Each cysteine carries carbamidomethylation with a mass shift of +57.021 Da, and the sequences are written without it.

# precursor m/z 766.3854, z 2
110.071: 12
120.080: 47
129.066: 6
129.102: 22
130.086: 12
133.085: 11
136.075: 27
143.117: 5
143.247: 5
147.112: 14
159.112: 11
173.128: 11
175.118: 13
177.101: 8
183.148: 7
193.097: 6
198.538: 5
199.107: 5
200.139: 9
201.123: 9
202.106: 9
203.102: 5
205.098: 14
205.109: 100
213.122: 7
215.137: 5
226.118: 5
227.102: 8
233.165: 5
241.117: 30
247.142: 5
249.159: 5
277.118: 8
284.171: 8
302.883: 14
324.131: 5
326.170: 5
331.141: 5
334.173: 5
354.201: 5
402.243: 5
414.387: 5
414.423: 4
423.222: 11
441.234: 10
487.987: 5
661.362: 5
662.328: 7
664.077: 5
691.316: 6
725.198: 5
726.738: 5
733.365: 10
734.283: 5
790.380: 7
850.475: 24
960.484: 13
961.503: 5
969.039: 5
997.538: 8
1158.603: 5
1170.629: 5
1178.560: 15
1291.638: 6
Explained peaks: y1 at 175.118 | y5 at 691.316 | y6 at 790.380 | y8 at 960.484 | y10 at 1178.560 | y11 at 1291.638 | b2 at 241.117 | b3 at 354.201 | b4 at 441.234 | b4-H2O at 423.222 | a2 at 213.122
Proposed peptides:
#1 [Delta:H(2)C(2)]-VDISMGLVDCIQR	85%
#2 another sequence or form	15%
Modifications: an acetaldehyde adduct on the N-terminus; Error: +1.8 ppm; Source protein: Carnitine O-palmitoyltransferase 1, muscle isoform (Cpt1b, Q924X2); Protein positions: 77-89; Neutral mass: 1530.756 Da

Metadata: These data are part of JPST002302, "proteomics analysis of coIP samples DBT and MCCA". The sample under study is from Mus musculus. Sample details: treatment: anti-DBT antibody pull-down. Proteolysis: trypsin. Spectra were recorded on Q Exactive using HCD fragmentation.